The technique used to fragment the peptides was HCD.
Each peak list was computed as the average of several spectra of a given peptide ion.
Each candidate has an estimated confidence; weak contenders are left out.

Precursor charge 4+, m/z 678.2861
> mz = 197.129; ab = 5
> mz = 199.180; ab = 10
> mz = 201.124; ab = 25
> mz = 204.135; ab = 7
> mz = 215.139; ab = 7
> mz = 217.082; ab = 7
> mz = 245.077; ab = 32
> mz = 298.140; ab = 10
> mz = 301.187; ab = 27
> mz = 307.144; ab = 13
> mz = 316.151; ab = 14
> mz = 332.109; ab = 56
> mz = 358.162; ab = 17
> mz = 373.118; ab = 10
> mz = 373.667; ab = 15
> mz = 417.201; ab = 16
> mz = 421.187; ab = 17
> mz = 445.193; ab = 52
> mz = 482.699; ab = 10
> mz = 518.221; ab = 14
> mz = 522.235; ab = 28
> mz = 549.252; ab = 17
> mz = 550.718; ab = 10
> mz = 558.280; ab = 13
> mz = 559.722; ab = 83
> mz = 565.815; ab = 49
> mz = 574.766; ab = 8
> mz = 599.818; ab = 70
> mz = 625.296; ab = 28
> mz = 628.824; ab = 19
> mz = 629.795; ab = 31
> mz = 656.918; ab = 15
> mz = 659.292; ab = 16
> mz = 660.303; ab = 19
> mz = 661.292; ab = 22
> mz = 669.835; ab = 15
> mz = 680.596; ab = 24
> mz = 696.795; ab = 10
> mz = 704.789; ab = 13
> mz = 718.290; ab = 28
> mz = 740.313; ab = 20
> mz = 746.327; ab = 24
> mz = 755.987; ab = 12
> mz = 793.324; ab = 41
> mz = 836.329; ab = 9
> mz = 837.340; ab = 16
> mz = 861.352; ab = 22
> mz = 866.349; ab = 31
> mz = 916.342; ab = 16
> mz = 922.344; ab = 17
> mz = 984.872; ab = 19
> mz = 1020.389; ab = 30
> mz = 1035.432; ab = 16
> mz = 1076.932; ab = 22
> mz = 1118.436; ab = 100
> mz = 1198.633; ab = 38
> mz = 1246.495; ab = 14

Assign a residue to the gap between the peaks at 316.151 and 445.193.
That is a gap of 129.042, so it matches glutamate (E) (residue mass 129.043).

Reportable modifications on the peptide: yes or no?
Affirmative: carbamidomethylation on C9, carbamidomethylation on C12, carbamidomethylation on C16 and carbamidomethylation on C22.

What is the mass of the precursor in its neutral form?
Applying (m/z − 1.00728) × 4 yields 2709.115 Da.

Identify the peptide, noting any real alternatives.
ISDEIIAHC[Carbamidomethyl]HQC[Carbamidomethyl]GAPC[Carbamidomethyl]DSHTNC[Carbamidomethyl]K
Posterior probability: 99%
Alternative assignments: n/a

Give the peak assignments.
201.124 = b2, 217.082 = internal-DE-CO, 245.077 = internal-DE, 298.140 = b3-H2O, 307.144 = y2, 316.151 = b3, 332.109 = internal-SDE, 358.162 = internal-DEI, 373.118 = internal-PC[Carbamidomethyl]D, 373.667 = y6²⁺, 417.201 = a4, 421.187 = y3, 445.193 = b4, 522.235 = y4, 550.718 = y9-H2O²⁺, 558.280 = b5, 559.722 = y9²⁺, 656.918 = y16³⁺, 659.292 = y5, 680.596 = y17³⁺, 718.290 = y18³⁺, 746.327 = y6, 755.987 = y19³⁺, 836.329 = y14²⁺, 837.340 = y21³⁺, 861.352 = y7, 866.349 = y22³⁺, 916.342 = y15²⁺, 984.872 = y16²⁺, 1020.389 = y17²⁺, 1076.932 = y18²⁺, 1118.436 = y9, 1246.495 = y11

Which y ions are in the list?
y2, y3, y4, y5, y6, y7, y9, y11, y14, y15, y16, y17, y18, y19, y21 and y22.

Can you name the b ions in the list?
b2, b3, b4 and b5.

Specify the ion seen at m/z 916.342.
The ion observed at m/z 916.342 is y15²⁺. It represents the last 15 residues (CHQCGAPCDSHTNCK), charge 2+.

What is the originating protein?
tRNA uridine(34) hydroxylase (trhO, P24188), residues 259 to 281.